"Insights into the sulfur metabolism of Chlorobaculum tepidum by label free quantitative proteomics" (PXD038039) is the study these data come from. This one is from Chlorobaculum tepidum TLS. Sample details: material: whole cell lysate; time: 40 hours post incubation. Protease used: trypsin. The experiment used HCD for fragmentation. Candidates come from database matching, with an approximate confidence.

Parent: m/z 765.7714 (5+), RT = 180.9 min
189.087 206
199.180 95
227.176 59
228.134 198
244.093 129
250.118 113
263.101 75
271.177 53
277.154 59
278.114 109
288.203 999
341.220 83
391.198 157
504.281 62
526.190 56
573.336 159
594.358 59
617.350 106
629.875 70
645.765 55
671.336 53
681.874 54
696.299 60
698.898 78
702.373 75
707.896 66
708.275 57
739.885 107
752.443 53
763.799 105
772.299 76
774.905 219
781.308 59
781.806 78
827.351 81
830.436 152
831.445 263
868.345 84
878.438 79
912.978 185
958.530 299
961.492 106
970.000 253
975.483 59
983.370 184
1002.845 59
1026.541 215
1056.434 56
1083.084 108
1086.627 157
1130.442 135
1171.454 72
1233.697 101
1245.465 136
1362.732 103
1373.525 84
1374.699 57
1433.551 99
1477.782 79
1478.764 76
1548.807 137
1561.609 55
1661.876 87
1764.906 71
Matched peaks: 288.203 is y2 | 573.336 is y5 | 702.373 is y6 | 830.436 is y7 | 958.530 is y8 | 1086.627 is y9 | 1233.697 is y10 | 617.350 is y10^2 | 1362.732 is y11 | 681.874 is y11^2 | 1548.807 is y13 | 774.905 is y13^2 | 1661.876 is y14 | 831.445 is y14^2 | 912.978 is y15^2 | 970.000 is y16^2 | 1026.541 is y17^2 | 1083.084 is y18^2 | 189.087 is b2 | 827.351 is b8 | 1056.434 is b11 | 1171.454 is b12 | 1433.551 is b14 | 1561.609 is b15 | 781.308 is b15^2 | 271.177 is y2-NH3 | 961.492 is y16-NH3^2 | 708.275 is b14-H2O^2 | 772.299 is b15-H2O^2 | 199.180 is int. II-CO | 227.176 is int. II | 228.134 is int. QV | 244.093 is int. DQ | 250.118 is int. NY-CO | 263.101 is int. DF | 277.154 is int. YL | 278.114 is int. NY | 341.220 is int. QVI | 391.198 is int. INY | 504.281 is int. IINY | 781.806 is b15^2 13C
Top candidate: STDGDTHLGGDDFDQVIINYLADEFKKQEGIDLR, probability 99%
Elemental formula: C166H254N44O60
Precursor error: +0.8 ppm
Backbone bonds with an ion: 20 of 33
From protein: Chaperone protein DnaK (dnaK, Q8KEP3)
Protein positions: 213-246
Protein's organism: Chlorobaculum tepidum
Precursor neutral mass: 3823.821 Da
Residues the ladder does not order: S1-T2, D3-L8, G9-D11, F13-D14, A22-D23, G30-D32, L33-R34